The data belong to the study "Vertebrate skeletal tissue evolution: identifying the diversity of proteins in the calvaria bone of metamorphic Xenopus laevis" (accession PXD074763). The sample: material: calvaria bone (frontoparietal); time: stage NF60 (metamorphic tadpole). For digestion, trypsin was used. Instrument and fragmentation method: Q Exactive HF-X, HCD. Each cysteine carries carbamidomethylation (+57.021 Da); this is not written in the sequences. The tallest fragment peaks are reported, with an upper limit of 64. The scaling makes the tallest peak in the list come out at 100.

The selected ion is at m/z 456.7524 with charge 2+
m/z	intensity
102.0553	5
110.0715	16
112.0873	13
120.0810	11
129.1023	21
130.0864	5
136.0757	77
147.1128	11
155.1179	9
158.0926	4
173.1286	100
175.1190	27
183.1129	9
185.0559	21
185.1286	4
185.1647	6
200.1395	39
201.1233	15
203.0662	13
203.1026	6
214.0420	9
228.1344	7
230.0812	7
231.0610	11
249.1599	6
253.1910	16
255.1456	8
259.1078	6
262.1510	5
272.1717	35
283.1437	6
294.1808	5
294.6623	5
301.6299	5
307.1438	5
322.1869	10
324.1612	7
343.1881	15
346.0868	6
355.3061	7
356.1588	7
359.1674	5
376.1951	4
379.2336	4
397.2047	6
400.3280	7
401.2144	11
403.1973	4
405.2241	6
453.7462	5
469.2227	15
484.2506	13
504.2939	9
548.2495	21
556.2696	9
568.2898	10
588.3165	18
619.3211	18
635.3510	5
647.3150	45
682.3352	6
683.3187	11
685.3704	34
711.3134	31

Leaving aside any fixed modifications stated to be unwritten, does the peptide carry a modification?
No modification to report.

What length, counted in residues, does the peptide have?
Its length is 8 residues.

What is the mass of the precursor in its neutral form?
By the relation M = (m/z − 1.00728) × 2, M is 911.490 Da.

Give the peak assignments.
147.1128,y1
307.1438,y2
588.3165,y5
294.6623,y5^2
685.3704,y6
343.1881,y6^2
228.1344,b2
129.1023,y1-H2O
130.0864,y1-NH3
403.1973,y3-NH3
200.1395,a2

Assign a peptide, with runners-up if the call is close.
1. NLPPALCK (confidence 0.85)

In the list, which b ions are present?
b2.

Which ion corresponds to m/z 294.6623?
The ion at m/z 294.6623 is y5^2, corresponding to the last 5 residues (PALCK), charge 2+.

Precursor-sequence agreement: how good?
The calculated m/z is 456.7522, so the error is +0.4 ppm.